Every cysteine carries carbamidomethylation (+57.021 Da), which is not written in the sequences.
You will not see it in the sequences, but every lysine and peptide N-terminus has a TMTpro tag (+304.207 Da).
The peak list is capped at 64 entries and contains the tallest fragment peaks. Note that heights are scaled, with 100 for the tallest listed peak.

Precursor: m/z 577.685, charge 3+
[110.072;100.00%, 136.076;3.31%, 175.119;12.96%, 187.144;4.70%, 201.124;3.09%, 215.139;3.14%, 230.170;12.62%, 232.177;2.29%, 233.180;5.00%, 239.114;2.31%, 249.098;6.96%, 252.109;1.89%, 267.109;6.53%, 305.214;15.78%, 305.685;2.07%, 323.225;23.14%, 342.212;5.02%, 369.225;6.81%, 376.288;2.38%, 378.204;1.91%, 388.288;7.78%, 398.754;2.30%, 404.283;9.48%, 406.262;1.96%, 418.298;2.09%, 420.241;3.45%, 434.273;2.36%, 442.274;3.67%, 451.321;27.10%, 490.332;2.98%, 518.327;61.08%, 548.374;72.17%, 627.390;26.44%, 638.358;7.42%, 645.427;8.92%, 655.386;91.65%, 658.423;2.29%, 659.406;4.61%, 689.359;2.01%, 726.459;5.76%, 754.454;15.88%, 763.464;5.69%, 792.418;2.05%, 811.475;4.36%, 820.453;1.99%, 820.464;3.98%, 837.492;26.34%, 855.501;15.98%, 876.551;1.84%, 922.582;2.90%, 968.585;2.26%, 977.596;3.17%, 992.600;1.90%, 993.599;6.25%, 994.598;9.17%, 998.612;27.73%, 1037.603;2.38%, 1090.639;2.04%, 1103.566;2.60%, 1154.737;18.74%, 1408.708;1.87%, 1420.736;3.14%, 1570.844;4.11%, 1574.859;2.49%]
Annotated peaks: 451.321 -> y1 +K, 548.374 -> y2 +P, 763.464 -> y4 +SQ, 876.551 -> y5 +L, 977.596 -> y6 +T, 404.283 -> b1 +V, 518.327 -> b2 +N, 655.386 -> b3 +H, 754.454 -> b4 +V, 855.501 -> b5 +T, 968.585 -> b6 +L, 658.423 -> y3-H2O, 659.406 -> y3-NH3, 638.358 -> b3-NH3, 837.492 -> b5-H2O, 1037.603 -> b7-H2O, 376.288 -> a1, 490.332 -> a2, 627.390 -> a3, 726.459 -> a4, 187.144 -> TL-CO internal, 201.124 -> VT internal, 215.139 -> TL internal, 252.109 -> NH internal, 110.072 -> imm H, 305.214 -> tag ion
What it could be:
  VNHVTLSQPK, probability 0.99
Theoretical neutral mass: 1730.0336 Da
Bonds covered: 8 of 9
Protein: Beta-2-microglobulin (B2M, P61769)
Location: 102-111
Precursor neutral mass: 1730.033 Da

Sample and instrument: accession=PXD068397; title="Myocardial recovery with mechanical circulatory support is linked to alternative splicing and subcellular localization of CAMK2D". The material is from Homo sapiens. Proteins were proteolysed with trypsin. The experiment used Q Exactive HF-X as its mass spectrometer. Processing: isotope clusters collapsed and converted to charge 1; other peaks left as measured.